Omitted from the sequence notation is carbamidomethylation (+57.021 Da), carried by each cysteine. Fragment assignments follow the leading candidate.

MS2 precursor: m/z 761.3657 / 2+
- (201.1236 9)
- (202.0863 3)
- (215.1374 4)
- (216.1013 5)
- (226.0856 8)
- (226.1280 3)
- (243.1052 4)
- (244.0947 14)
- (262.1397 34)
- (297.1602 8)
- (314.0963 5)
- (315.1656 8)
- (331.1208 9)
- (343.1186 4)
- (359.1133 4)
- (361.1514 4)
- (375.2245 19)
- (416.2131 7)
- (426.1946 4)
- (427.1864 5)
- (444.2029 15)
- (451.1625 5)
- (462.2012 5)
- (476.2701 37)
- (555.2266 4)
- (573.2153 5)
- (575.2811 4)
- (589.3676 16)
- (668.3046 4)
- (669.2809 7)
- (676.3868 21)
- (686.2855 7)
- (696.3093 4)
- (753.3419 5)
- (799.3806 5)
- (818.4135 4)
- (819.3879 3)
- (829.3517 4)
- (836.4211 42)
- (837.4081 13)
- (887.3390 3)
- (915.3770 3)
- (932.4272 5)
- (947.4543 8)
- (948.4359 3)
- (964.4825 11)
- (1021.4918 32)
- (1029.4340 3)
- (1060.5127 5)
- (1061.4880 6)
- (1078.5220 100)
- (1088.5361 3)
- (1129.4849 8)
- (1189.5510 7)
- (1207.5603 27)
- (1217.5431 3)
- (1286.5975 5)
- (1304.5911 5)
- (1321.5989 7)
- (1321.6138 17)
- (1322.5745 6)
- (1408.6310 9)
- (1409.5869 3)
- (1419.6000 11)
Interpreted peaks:
b2: 201.1236
internal LT: 215.1374
internal NE: 244.0947
y2: 262.1397
b3-H2O: 297.1602
b3: 315.1656
internal CSL: 361.1514
y3: 375.2245
a4: 416.2131
b4-H2O: 426.1946
b4-NH3: 427.1864
b4: 444.2029
internal CSLT: 462.2012
y4: 476.2701
b7-H2O: 668.3046
b7-NH3: 669.2809
y6: 676.3868
y13-NH3++: 696.3093
y7-H2O: 818.4135
y7-NH3: 819.3879
y7: 836.4211
b9-H2O: 915.3770
y8-NH3: 947.4543
y8: 964.4825
y9: 1021.4918
b10-NH3: 1029.4340
y10-H2O: 1060.5127
y10-NH3: 1061.4880
y10: 1078.5220
b11-H2O: 1129.4849
y11-H2O: 1189.5510
y11: 1207.5603
y12-NH3: 1304.5911
y12: 1321.5989
y13: 1408.6310
Interpretation: LSNEGGQCSLTIDK
Estimated probability: 99%
Alternative assignments: none close
Chemical formula: C61H104N18O25S
Calculated monoisotopic mass: 1520.7141 Da
Precursor error: +1.8 ppm
Share of listed intensity explained: 74%
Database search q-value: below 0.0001
Observed mass: 1520.717 Da
Residues the ladder does not order: S9-L10, D13-K14

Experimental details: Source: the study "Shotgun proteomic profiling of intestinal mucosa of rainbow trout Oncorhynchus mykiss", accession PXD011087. Source organism: Oncorhynchus mykiss. Protease: trypsin. Source instrument: TripleTOF 5600.